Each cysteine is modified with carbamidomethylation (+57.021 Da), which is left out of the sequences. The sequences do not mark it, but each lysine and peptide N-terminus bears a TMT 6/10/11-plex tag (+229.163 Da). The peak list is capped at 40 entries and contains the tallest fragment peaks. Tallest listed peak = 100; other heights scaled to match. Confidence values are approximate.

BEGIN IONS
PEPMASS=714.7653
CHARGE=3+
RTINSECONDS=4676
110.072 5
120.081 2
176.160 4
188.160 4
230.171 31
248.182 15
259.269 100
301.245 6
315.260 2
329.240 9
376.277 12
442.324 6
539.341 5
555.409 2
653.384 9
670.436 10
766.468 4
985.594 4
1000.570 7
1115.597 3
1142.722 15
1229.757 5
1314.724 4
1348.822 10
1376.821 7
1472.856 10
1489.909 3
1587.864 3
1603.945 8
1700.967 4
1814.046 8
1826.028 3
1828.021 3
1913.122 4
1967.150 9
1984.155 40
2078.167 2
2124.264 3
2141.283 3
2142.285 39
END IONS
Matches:
* VLLDKDSFINYK (prob. 99%)
Bonds covered: 11 of 11; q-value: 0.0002; From protein: Aminoglycoside 6-adenylyltransferase (aadK, P17585); Taxon: Bacillus subtilis; Observed mass: 2141.274 Da; Order not shown by the fragments: none
Marked peaks: {"immonium F": 120.081, "whole tag": 230.171, "a1+": 301.245, "b1+": 329.240, "y1+": 376.277, "b2+": 442.324, "y2+": 539.341, "b3+": 555.409, "y3+": 653.384, "b4+": 670.436, "y4+": 766.468, "y6+": 1000.570, "y7+": 1115.597, "b6+": 1142.722, "b7+": 1229.757, "a8+": 1348.822, "b8+": 1376.821, "y8+": 1472.856, "b9+": 1489.909, "b10+": 1603.945, "y10+": 1700.967, "y11+": 1814.046, "p+": 2142.285}

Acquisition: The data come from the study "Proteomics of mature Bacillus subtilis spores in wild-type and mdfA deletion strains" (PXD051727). Sample source (organism): Bacillus subtilis PY79. Conditions of this sample: strain: PY79; material: mature spores; extract: high pH reversed-phase peptide fraction; fraction: 7. Proteolytic enzyme: trypsin. Tandem mass spectra were obtained on Orbitrap Fusion.